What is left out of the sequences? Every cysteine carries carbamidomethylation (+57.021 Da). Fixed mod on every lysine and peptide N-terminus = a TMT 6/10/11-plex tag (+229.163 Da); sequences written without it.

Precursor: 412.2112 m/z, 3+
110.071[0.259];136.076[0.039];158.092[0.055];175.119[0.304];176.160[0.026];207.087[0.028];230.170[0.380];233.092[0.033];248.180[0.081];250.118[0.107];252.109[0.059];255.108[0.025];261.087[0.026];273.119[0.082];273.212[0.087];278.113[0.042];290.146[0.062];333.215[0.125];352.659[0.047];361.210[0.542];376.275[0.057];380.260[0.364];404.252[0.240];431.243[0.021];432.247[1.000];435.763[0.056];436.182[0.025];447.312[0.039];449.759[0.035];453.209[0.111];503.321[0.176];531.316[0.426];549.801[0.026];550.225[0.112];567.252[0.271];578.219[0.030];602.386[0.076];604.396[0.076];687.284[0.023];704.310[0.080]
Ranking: {"MAVHNYDR": "very strong"}
Modifications: only the fixed ones; Chemical formula: C50[13C]4H84N15[15N]O15S; Calculated mass: 1233.6127 Da; Precursor error: -0.8 ppm; Explained intensity: 81%; From protein: Microsomal triglyceride transfer protein large subunit (Mttp, O08601); Protein positions: 599-606; Species: Mus musculus; Residues the ladder does not order: none
Interpreted peaks:
432.247	b2
361.210	b1
531.316	b3
230.170	intact tag
175.119	y1
567.252	y4
110.071	immonium H
404.252	a2
503.321	a3
333.215	a1
550.225	y4-17
453.209	y3
250.118	internal NY-28
273.119	y2-17
704.310	y5
290.146	y2
252.109	internal HN
158.092	y1-17
352.659	y5^2+
278.113	internal NY
136.076	immonium Y
436.182	y3-17
687.284	y5-17

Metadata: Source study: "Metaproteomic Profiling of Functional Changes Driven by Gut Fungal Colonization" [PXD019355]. Organism: Mus musculus. Recorded for this sample: material: jejunal tissue. Enzyme used for proteolysis: trypsin. The measurements used Orbitrap Fusion Lumos as the mass spectrometer and HCD for fragmentation.